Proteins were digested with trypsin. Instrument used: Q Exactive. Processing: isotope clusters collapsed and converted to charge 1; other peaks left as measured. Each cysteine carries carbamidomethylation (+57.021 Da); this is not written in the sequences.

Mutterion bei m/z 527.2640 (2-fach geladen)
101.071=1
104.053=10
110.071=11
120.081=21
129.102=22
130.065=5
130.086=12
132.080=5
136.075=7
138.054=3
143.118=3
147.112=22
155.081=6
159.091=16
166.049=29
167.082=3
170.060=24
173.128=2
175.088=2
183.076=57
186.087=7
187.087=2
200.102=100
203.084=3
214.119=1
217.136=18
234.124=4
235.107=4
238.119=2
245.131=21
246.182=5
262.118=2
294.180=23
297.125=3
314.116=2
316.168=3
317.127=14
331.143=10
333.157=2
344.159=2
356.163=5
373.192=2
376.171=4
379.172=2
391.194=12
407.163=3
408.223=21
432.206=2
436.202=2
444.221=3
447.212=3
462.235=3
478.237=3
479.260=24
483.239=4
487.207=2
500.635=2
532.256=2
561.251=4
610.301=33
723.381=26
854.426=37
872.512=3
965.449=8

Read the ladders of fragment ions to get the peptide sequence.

The precursor at m/z 527.2640, charge 2+, has a neutral mass of 1052.513 Da.

From the C-terminus, the y series, with water plus one proton (19.018) as its origin:
y1 147.112: +128.094 = K
y2 294.180: +147.068 = F
y3 408.223: +114.043 = N
y4 479.260: +71.037 = A
y5 610.301: +131.041 = M
y6 723.381: +113.080 = L/I
y7 854.426: +131.045 = M
MH+ minus the last y ion: 199.09 = maybe A + Q; order not shown

b ladder from the N-terminus, baseline proton = 1.007:
b2 200.102: +199.095 = maybe A + Q; order not shown
b3 331.143: +131.041 = M

Partial sequence: [gap 199.095]MLMANFK. I and L are not distinguished.

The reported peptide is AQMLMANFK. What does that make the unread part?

AQ accounts for the 199.095 gap (calc. 199.096).
The whole peptide comes to 1052.515 Da, against 1052.513 measured.

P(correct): 0.99
Fragment annotation: 147.112 is y1 | 294.180 is y2 | 408.223 is y3 | 479.260 is y4 | 610.301 is y5 | 723.381 is y6 | 854.426 is y7 | 200.102 is b2 | 331.143 is b3 | 129.102 is y1-H2O | 130.086 is y1-NH3 | 391.194 is y3-NH3 | 462.235 is y4-NH3 | 965.449 is y8-NH3 | 183.076 is b2-NH3 | 314.116 is b3-NH3 | 175.088 is internal MA-CO | 186.087 is internal AN | 203.084 is internal MA | 217.136 is internal ML-CO | 234.124 is internal NF-CO | 245.131 is internal ML | 262.118 is internal NF | 316.168 is internal LMA | 317.127 is internal MAN | 333.157 is internal ANF | 373.192 is internal QML | 376.171 is internal MLM | 101.071 is immonium Q | 104.053 is immonium M | 120.081 is immonium F